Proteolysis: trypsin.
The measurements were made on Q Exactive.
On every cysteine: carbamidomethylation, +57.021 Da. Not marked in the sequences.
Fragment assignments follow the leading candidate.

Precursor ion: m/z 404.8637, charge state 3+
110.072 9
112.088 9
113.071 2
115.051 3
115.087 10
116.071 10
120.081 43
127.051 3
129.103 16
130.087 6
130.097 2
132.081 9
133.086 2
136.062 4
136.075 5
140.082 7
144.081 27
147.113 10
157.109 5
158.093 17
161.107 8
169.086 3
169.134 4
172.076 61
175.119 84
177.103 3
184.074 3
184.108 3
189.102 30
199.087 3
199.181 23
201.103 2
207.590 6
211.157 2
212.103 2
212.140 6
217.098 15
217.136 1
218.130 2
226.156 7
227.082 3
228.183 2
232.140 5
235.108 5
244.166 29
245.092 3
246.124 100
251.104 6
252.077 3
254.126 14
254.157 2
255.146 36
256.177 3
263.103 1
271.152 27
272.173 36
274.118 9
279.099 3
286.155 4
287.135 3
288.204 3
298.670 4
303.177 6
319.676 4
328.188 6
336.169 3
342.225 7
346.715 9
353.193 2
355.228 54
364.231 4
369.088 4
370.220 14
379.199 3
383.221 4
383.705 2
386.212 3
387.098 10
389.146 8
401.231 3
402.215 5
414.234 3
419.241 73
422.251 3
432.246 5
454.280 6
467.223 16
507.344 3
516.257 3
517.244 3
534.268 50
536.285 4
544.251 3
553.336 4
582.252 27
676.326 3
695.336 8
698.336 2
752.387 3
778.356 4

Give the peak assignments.
ion	m/z
y1 +K	147.113
y2 +P	244.166
y4 +ST	432.246
b2 +NR	271.152
b3 +V	370.220
y1-H2O	129.103
y1-NH3	130.087
y2-H2O	226.156
y3-NH3	328.188
y4-H2O	414.234
b2-NH3	254.126
b3-NH3	353.193
b3-NH3(2+)	177.103
a3	342.225
imm(R-NH3)	112.088
imm(F)	120.081

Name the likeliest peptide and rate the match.
NRVPS[Phospho]FSTPK
Reliability: 0.90
Other possibilities: none